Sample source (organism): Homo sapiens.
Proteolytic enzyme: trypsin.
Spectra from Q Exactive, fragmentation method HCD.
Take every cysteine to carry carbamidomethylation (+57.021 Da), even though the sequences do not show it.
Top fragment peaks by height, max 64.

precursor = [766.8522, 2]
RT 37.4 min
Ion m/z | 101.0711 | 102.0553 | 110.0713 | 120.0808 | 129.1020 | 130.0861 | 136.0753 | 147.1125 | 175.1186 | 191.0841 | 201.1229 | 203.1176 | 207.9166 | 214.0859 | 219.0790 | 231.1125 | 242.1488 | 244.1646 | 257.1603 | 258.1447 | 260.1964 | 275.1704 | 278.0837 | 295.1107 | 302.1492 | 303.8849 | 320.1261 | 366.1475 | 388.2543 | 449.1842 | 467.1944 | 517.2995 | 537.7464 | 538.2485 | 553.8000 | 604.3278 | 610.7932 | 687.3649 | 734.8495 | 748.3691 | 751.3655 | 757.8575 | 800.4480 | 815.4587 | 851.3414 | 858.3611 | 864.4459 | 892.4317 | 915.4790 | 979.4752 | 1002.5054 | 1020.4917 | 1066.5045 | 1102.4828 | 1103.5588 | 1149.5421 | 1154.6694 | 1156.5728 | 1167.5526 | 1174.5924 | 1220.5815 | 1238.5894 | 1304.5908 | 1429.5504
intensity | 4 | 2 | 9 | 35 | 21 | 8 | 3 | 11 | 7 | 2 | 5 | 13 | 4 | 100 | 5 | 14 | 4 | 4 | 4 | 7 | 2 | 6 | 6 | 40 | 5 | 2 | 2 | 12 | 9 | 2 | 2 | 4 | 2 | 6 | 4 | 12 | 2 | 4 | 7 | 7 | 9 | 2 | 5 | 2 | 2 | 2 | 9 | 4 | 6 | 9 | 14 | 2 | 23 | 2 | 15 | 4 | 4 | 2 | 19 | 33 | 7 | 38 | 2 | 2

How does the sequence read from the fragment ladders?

The precursor sits at m/z 766.8522 with charge 2+, so the neutral mass is 1531.690 Da.

y series, C-terminal end first, starting from the mass of water plus a proton (19.018):
y1 147.1125: +128.0947 = K
y2 275.1704: +128.0579 = Q
y3 388.2543: +113.0839 = L/I
y4 517.2995: +129.0452 = E
y5 604.3278: +87.0283 = S
y6 751.3655: +147.0377 = M(+15.99)
y7 864.4459: +113.0804 = L/I
y8 979.4752: +115.0293 = D
y9 1066.5045: +87.0293 = S
y10 1167.5526: +101.0481 = T
y11 1238.5894: +71.0368 = A
Last y ion to whole peptide (MH+): 294.11 = possibly F + M(+15.99), or M + Y (order not shown)

The b series is read from the N-terminus and starts from a proton (1.007):
b2 295.1107: +294.1034 = possibly F + M(+15.99), or M + Y (order not shown)
b3 366.1475: +71.0368 = A
b4 467.1944: +101.0469 = T

Sequence with mass gaps: [294.1034 Da]ATSDLM[+15.9949]SELQK. Any L could be I.

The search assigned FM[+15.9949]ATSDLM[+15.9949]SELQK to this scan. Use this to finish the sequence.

Gap 294.1034 -> FM[+15.9949] (294.104)
Peptide mass: 1531.690 Da (calculated).

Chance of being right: 99%
Assignments:
Q immonium	101.0711
E immonium	102.0553
F immonium	120.0808
y1-H2O	129.1020
y1-NH3	130.0861
y1	147.1125
internal M[+15.9949]A-CO	191.0841
internal M[+15.9949]A	219.0790
b2-CH4SO	231.1125
internal LQ	242.1488
y2-H2O	257.1603
y2-NH3	258.1447
y2	275.1704
b2	295.1107
b3-CH4SO	302.1492
internal M[+15.9949]AT	320.1261
b3	366.1475
y3	388.2543
b4-H2O	449.1842
b4	467.1944
y4	517.2995
y5	604.3278
y11-H2O²⁺	610.7932
y6-CH4SO	687.3649
prec-CH4SO²⁺	734.8495
y6	751.3655
y7-CH4SO	800.4480
y7	864.4459
y8-CH4SO	915.4790
y8	979.4752
y9-CH4SO	1002.5054
y9	1066.5045
y10-CH4SO	1103.5588
y10-H2O	1149.5421
y10	1167.5526
y11-CH4SO	1174.5924
y11-H2O	1220.5815
y11	1238.5894